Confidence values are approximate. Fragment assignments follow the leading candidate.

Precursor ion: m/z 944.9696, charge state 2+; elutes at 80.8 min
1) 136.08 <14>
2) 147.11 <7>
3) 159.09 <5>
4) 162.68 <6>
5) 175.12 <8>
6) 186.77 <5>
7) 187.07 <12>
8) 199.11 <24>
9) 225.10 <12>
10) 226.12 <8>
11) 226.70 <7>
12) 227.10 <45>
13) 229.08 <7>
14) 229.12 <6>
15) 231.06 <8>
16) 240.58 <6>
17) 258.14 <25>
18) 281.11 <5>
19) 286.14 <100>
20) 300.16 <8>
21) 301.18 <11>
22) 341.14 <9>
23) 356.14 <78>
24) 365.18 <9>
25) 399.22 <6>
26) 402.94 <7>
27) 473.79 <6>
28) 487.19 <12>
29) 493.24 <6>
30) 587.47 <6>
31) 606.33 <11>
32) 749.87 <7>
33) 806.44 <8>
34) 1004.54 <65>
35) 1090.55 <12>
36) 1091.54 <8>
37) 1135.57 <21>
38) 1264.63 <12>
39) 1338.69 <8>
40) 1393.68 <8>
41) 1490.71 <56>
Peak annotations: 147.11 y1, 187.07 b2, 199.11 PT internal, 227.10 PE internal, 258.14 a3, 286.14 b3, 300.16 PTT internal, 356.14 PEE internal, 365.18 y3, 399.22 b4, 487.19 PEEM internal, 493.24 y4, 606.33 y5, 806.44 y7, 1004.54 y9, 1135.57 y10, 1264.63 y11, 1393.68 y12, 1490.71 y13
Best hit: ADVLPEEMPTTVLQSMK, secure
Modifications: none; Molecular formula: C81H137N19O28S2; Explained intensity: 75%; From protein: Striatin-interacting protein 1 (STRIP1, Q5VSL9); Taxon: Homo sapiens; Order not shown by the fragments: A1-D2, P9-T10, T11-V12, S15-M16

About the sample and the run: Material from Homo sapiens was analysed. Sample conditions: clinical group: rheumatoid arthritis; material: CD19+ B cells; method: LC-MS/MS Q Exactive. The technique used to fragment the peptides was HCD.